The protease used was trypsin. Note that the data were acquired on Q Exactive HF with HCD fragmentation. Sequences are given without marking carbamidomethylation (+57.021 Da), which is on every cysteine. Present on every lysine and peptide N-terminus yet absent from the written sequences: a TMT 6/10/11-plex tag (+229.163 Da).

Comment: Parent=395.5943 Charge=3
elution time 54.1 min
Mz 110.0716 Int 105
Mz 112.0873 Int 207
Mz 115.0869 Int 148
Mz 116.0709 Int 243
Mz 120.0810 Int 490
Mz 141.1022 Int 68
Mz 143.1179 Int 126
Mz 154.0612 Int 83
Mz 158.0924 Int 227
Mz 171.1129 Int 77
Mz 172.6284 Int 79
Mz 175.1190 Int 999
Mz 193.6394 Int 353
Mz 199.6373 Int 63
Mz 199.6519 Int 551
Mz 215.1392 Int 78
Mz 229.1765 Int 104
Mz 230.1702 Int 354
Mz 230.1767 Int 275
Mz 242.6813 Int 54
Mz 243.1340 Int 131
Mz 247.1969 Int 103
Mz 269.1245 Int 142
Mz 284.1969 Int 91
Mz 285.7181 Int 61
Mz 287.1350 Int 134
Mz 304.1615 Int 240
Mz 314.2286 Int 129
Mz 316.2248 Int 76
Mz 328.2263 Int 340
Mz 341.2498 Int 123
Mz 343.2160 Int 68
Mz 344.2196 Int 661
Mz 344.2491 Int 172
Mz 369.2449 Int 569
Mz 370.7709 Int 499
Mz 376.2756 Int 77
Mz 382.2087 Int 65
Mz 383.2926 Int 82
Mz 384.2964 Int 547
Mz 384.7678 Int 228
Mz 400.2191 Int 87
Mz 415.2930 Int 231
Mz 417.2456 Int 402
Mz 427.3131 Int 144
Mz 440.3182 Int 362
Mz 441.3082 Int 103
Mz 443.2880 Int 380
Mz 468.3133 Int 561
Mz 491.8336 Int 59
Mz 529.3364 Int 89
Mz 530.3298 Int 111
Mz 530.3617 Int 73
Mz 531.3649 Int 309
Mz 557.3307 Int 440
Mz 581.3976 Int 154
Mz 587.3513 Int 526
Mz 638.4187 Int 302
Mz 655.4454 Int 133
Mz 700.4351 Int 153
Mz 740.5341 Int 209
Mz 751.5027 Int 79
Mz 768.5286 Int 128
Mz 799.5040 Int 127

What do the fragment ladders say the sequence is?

The precursor, m/z 395.5943 with charge state 3+, has neutral mass 1183.761 Da.

Take water plus a proton (19.018) as the start and read the y series from the C-terminus:
y1 175.1190: +156.1012 = R
y2 304.1615: +129.0425 = E
y3 417.2456: +113.0841 = L/I
y4 530.3298: +113.0842 = L/I
y5 587.3513: +57.0215 = G
y6 700.4351: +113.0838 = L/I
y7 799.5040: +99.0689 = V
Last y ion to MH+: 385.26 = R with the terminal +229.16

Start at 1.007 (a proton) and follow the b series from the N-terminus:
b(n) 655.4454: +654.4381 = unidentified residues
b(n) 768.5286: +113.0832 = L/I
The last b ion falls 398.23 short of MH+ minus water, which corresponds to unidentified residues

This spectrum was matched to RVLGLLER, which has a computed mass of 1183.760 Da. The masses do not tell L from I, so that choice is not read from the ladders.

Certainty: 99%
Labelled peaks:
m/z 175.1190: y1
m/z 468.3133: b2-NH3
m/z 587.3513: y5
m/z 417.2456: y3
m/z 230.1702: cleaved tag
m/z 193.6394: b1^2
m/z 328.2263: b4^2
m/z 638.4187: b4-NH3
m/z 304.1615: y2
m/z 384.7678: b5^2
m/z 158.0924: y1-NH3
m/z 740.5341: a5
m/z 112.0873: Imm-R-NH3
m/z 581.3976: b3-NH3
m/z 700.4351: y6
m/z 287.1350: y2-NH3
m/z 655.4454: b4
m/z 768.5286: b5
m/z 799.5040: y7
m/z 530.3298: y4
m/z 441.3082: b6^2
m/z 284.1969: int LGL
m/z 400.2191: y3-NH3
m/z 751.5027: b5-NH3